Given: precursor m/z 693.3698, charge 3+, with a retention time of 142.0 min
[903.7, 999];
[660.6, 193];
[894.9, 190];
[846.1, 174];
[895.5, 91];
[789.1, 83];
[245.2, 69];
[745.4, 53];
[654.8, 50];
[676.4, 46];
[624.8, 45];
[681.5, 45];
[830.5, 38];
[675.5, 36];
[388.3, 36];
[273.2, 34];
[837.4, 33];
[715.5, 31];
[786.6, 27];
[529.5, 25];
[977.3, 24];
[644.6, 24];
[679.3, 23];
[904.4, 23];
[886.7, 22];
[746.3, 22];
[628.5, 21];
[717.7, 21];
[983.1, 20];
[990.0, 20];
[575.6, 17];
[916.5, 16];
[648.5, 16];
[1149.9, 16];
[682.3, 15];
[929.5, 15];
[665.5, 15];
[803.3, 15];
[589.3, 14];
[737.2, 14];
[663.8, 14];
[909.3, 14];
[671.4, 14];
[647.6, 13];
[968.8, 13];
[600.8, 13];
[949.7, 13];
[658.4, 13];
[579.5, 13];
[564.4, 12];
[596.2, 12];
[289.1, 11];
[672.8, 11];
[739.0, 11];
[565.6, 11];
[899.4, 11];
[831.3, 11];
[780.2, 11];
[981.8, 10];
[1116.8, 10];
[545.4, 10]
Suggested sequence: [+26.0157]-VFDNSQLVAEYAADIIRK [80%]; none of these [20%]
Measured neutral mass: 2077.088 Da
Identified fragments: 529.5 y4; 644.6 y5; 715.5 y6; 786.6 y7; 624.8 y11 2+; 681.5 y12 2+; 745.4 y13 2+; 789.1 y14 2+; 846.1 y15 2+; 903.7 y16 2+; 977.3 y17 2+; 273.2 b2; 388.3 b3; 830.5 b7; 245.2 a2; 894.9 y16-H2O 2+ or y16-NH3 2+; 831.3 b7 isotope

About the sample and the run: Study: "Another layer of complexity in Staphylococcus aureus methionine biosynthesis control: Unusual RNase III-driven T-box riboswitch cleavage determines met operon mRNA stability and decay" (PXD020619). Source species: Staphylococcus aureus subsp. aureus str. Newman. Protease used: trypsin. MS/MS fragmentation: CID. Fragment tolerance: 0.5 m/z.